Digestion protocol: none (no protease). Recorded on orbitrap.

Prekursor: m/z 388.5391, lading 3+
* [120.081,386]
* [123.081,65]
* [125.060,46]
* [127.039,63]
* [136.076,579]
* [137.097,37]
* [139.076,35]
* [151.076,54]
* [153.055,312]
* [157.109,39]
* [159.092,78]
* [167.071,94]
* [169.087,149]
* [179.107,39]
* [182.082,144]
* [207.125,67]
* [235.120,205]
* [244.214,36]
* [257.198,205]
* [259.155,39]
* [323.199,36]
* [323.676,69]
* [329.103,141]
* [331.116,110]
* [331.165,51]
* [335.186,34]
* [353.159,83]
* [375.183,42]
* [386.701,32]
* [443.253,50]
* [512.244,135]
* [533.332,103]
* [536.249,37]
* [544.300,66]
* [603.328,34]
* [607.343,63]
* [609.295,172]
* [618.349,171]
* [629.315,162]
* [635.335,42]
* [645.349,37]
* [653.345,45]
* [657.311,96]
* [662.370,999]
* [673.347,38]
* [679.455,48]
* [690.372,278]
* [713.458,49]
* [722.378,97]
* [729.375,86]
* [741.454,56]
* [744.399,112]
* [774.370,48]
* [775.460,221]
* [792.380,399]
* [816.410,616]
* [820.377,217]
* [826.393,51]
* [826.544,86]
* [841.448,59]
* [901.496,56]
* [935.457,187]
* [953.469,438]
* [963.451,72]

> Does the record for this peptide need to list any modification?
No, none to report.

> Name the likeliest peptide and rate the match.
LPHSMRIFY (high, 99%)

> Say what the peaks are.
816.41 is y(6); 136.08 is imm(Y); 953.47 is y(7); 120.08 is imm(F); 935.46 is y(7)-H2O; 609.30 is internal PHSMR; 182.08 is y(1); 512.24 is internal HSMR; 722.38 is b(6); 729.38 is y(5); 375.18 is internal SMR

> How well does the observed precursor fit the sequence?
The deviation from the calculated m/z of 388.5392 is -0.2 ppm.

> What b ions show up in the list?
b6.

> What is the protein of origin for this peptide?
Pseudouridylate synthase PUS7L (PUS7L, Q9H0K6), residues 522 to 530.

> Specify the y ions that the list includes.
y1, y5, y6 and y7.